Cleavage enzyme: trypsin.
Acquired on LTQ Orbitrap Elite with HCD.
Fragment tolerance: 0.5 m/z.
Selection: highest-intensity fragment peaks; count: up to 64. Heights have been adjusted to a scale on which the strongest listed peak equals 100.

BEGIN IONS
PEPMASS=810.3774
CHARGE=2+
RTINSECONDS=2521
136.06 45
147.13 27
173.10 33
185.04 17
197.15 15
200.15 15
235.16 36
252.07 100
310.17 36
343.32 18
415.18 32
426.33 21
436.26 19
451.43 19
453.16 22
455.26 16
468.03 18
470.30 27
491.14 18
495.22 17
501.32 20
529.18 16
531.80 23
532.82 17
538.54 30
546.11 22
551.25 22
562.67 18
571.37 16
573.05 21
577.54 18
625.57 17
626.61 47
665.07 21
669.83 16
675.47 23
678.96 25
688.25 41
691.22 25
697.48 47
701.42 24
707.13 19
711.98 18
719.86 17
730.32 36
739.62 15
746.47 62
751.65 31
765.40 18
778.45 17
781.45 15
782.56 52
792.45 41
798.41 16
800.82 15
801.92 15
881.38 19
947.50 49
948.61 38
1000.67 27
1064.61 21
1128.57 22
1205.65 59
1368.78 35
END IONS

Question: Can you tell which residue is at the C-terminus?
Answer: Lysine (K)

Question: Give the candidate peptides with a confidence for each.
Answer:
1. NHYAAEYIYNAYK, probability 98%

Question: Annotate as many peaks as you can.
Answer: 136.06 Imm-Y; 147.13 y1; 235.16 b2-NH3; 252.07 b2; 310.17 y2; 415.18 b3; 495.22 y4; 529.18 a5; 1205.65 y10; 1368.78 y11

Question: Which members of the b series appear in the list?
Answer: b2 and b3.

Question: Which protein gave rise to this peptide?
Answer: Aldehyde-alcohol dehydrogenase (Ccel_3198, B8I0G2, Ruminiclostridium cellulolyticum), residues 74 to 86.

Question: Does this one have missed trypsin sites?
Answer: None present.